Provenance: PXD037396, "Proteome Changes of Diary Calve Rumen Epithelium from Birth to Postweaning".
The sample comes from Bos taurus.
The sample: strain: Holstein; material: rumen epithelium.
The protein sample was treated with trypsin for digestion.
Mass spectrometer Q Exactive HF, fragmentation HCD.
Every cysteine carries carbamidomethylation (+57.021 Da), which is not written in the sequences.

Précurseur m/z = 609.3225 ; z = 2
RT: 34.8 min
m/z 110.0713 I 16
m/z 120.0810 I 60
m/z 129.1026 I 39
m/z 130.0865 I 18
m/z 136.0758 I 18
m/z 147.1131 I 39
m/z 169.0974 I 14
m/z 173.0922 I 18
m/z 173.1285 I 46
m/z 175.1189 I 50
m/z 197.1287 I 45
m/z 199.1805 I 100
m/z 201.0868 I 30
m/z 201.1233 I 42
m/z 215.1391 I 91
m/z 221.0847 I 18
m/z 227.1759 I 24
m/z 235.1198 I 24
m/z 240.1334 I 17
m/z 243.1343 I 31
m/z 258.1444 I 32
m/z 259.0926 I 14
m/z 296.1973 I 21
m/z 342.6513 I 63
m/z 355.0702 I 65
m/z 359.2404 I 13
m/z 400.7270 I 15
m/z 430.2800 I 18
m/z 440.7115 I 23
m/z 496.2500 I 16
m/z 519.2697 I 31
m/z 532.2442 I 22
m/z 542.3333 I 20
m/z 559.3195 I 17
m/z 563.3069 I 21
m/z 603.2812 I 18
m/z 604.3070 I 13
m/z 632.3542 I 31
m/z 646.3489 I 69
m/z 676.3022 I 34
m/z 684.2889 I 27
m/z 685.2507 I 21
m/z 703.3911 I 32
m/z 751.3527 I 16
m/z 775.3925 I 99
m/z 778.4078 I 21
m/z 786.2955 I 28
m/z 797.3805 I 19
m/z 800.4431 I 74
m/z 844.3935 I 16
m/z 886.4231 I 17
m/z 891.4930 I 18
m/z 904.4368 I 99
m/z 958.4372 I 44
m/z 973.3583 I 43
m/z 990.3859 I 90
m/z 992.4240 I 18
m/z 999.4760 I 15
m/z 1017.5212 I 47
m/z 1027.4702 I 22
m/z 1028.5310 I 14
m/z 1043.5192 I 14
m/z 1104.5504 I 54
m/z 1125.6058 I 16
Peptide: LSLEESEAALR
Match probability: 99%
Modified residues: none
Chemical formula: C51H88N14O20
Monoisotopic mass: 1216.6299 Da
Precursor error: +0.4 ppm
Matched intensity: 28%
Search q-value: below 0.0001
Observed mass: 1216.630 Da
Order not shown by the fragments: A9-L10
Peak assignments: {"a2": 173.1285, "y1": 175.1189, "b2": 201.1233, "b3-18": 296.1973, "y3": 359.2404, "y4": 430.2800, "y5": 559.3195, "y6": 646.3489, "y7": 775.3925, "y8-18": 886.4231, "y8": 904.4368, "y9": 1017.5212, "b10": 1043.5192, "y10": 1104.5504}